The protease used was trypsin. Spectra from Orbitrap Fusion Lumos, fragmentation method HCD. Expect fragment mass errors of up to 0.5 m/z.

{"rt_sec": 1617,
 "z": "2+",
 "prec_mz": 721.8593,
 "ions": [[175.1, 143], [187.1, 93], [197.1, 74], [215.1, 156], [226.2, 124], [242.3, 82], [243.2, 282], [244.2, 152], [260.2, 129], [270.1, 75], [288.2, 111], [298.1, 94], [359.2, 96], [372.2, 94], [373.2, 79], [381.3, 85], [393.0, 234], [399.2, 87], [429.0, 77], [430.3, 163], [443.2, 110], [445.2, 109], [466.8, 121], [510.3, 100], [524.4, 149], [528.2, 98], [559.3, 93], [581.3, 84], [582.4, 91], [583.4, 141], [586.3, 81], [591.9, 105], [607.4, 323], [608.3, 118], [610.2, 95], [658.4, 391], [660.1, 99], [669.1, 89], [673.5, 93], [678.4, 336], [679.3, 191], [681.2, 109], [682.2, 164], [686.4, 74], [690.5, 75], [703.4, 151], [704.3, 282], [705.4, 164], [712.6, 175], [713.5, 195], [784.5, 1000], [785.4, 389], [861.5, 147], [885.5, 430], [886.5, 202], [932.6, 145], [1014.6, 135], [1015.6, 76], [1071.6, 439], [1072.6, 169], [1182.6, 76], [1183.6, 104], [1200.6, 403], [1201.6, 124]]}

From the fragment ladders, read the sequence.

From precursor m/z 721.8593 and charge 2+, the neutral mass comes to 1441.704 Da.

y ions read from the C-terminal end; the starting point is water plus a proton (19.018):
y1 175.1: +156.1 = R
y2 288.2: +113.1 = L/I
y3 359.2: +71.0 = A
y4 430.3: +71.1 = A
y5 559.3: +129.0 = E
y7 784.5: +225.2 = a gap, perhaps K/Q + P
y8 885.5: +101.0 = T
y9 1014.6: +129.1 = E
y10 1071.6: +57.0 = G
y11 1200.6: +129.0 = E
Last y ion to MH+: 242.1 = a gap, perhaps E + L/I, or K/Q + N

b ions in order from the N-terminus, measured from a proton (1.007):
b2 243.2: +242.2 = a gap, perhaps E + L/I, or K/Q + N
b3 372.2: +129.0 = E
b4 429.0: +56.8 = G

Reading, N- to C-terminus: [gap 242.2]EGET[gap 225.2]EAALR (unresolved stretches are given as masses). L is written for L/I.

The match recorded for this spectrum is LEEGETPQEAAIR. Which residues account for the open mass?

LE weighs 242.127, for the gap of 242.2.
PQ weighs 225.111, for the gap of 225.2.
The peptide's calculated mass is 1441.705 Da.

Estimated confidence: 0.99
Fragment matches: 784.5 = y_7, 1071.6 = y_10, 885.5 = y_8, 1200.6 = y_11, 785.4 = y_7 M+1, 243.2 = b_2, 393.0 = y_7++, 886.5 = y_8 M+1, 1072.6 = y_10 M+1, 430.3 = y_4, 215.1 = a_2, 175.1 = y_1, 1014.6 = y_9, 1201.6 = y_11 M+1, 288.2 = y_2, 443.2 = y_8++, 1183.6 = y_11-NH3, 359.2 = y_3, 372.2 = b_3, 559.3 = y_5, 429.0 = b_4, 1182.6 = y_11-H2O, 1015.6 = y_9 M+1